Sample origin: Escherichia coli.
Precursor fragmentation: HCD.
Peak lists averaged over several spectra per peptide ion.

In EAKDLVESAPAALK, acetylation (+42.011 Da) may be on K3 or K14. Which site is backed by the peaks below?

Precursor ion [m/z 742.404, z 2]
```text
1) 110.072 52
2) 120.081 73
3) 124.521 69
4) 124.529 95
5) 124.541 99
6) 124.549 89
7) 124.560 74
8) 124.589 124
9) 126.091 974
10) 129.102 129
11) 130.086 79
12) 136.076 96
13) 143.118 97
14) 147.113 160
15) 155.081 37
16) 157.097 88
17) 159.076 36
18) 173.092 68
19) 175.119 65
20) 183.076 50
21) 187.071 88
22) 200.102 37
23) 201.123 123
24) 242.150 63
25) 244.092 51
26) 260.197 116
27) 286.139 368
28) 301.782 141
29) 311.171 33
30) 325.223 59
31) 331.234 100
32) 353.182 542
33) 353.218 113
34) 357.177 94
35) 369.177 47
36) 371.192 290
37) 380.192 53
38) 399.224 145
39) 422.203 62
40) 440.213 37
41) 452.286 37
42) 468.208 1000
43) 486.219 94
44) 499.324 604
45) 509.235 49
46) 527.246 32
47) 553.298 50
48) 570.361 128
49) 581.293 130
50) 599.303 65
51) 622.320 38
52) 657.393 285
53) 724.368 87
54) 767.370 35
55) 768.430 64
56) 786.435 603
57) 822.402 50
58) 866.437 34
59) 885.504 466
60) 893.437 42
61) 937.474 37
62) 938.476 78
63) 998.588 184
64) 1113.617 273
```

What is seen for y5 at 499.324, y8 at 786.435 and y9 at 885.504 fits K3 and does not fit K14. Position of the modification: K3. Written out: EAK[Acetyl]DLVESAPAALK.

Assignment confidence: 99%
Assignments: [(147.11, "y1 +K"), (260.20, "y2 +L"), (331.23, "y3 +A"), (499.32, "y5 +PA"), (570.36, "y6 +A"), (657.39, "y7 +S"), (786.44, "y8 +E"), (885.50, "y9 +V"), (998.59, "y10 +L"), (1113.62, "y11 +D"), (371.19, "b3 +EAK[Acetyl]"), (486.22, "b4 +D"), (599.30, "b5 +L"), (129.10, "y1-18"), (130.09, "y1-17"), (768.43, "y8-18"), (183.08, "b2-18"), (353.18, "b3-18"), (468.21, "b4-18"), (581.29, "b5-18"), (173.09, "a2"), (159.08, "internal-SA"), (242.15, "internal-AK[Acetyl]"), (286.14, "internal-K[Acetyl]D"), (311.17, "internal-APAA"), (353.22, "internal-PAAL"), (357.18, "internal-AK[Acetyl]D"), (399.22, "internal-K[Acetyl]DL"), (126.09, "Imm-K(ac)-17"), (143.12, "Imm-K(ac)")]